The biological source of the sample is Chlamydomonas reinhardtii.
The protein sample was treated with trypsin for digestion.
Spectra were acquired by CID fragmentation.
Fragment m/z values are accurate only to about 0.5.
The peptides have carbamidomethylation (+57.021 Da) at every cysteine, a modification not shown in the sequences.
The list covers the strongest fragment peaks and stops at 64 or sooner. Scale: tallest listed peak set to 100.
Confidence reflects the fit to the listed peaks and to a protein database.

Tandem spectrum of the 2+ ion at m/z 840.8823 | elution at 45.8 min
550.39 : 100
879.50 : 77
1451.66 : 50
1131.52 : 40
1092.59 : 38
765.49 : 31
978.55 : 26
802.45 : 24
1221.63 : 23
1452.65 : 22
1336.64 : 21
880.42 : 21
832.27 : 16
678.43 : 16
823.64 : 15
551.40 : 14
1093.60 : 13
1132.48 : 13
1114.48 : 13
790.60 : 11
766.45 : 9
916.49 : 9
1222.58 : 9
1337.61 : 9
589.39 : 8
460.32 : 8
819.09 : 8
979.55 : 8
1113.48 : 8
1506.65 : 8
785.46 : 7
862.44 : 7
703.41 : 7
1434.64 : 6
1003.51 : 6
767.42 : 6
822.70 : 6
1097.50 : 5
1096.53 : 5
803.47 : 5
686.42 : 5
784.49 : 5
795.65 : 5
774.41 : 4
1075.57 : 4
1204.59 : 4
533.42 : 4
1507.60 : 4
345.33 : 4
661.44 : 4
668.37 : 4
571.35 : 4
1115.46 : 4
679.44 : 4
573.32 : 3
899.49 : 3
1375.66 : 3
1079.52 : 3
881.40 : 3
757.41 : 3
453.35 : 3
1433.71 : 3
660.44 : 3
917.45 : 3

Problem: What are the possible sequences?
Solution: TKDDENVNSQPFMR
Certainty: 99%

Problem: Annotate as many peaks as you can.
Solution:
m/z 345.33: b3+
m/z 453.35: y3+
m/z 460.32: b4+
m/z 533.42: y4-NH3+
m/z 550.39: y4+
m/z 551.40: y4+ M+1
m/z 571.35: b5-H2O+
m/z 589.39: b5+
m/z 660.44: y5-H2O+
m/z 661.44: y5-NH3+
m/z 678.43: y5+
m/z 679.44: y5+ M+1
m/z 686.42: b6-NH3+
m/z 703.41: b6+
m/z 765.49: y6+
m/z 766.45: y6+ M+1
m/z 774.41: a7+
m/z 784.49: b7-H2O+
m/z 785.46: b7-NH3+
m/z 790.60: y13++
m/z 802.45: b7+
m/z 803.47: b7+ M+1
m/z 832.27: p-H2O++
m/z 862.44: y7-NH3+
m/z 879.50: y7+
m/z 880.42: y7+ M+1
m/z 899.49: b8-NH3+
m/z 916.49: b8+
m/z 917.45: b8+ M+1
m/z 978.55: y8+
m/z 979.55: y8+ M+1
m/z 1003.51: b9+
m/z 1075.57: y9-NH3+
m/z 1092.59: y9+
m/z 1093.60: y9+ M+1
m/z 1113.48: b10-H2O+
m/z 1114.48: b10-NH3+
m/z 1115.46: b10-NH3+ M+1
m/z 1131.52: b10+
m/z 1132.48: b10+ M+1
m/z 1204.59: y10-NH3+
m/z 1221.63: y10+
m/z 1222.58: y10+ M+1
m/z 1336.64: y11+
m/z 1337.61: y11+ M+1
m/z 1375.66: b12+
m/z 1433.71: y12-H2O+
m/z 1434.64: y12-NH3+
m/z 1451.66: y12+
m/z 1452.65: y12+ M+1
m/z 1506.65: b13+
m/z 1507.60: b13+ M+1

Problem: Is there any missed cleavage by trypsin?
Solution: Missed cleavages: 1; C-terminal to K2.

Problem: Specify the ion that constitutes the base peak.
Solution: The peak at m/z 550.39 is assigned to y4+, which represents the last 4 residues (PFMR), charge 1+.

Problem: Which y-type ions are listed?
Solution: y3, y4, y5, y6, y7, y8, y9, y10, y11, y12 and y13.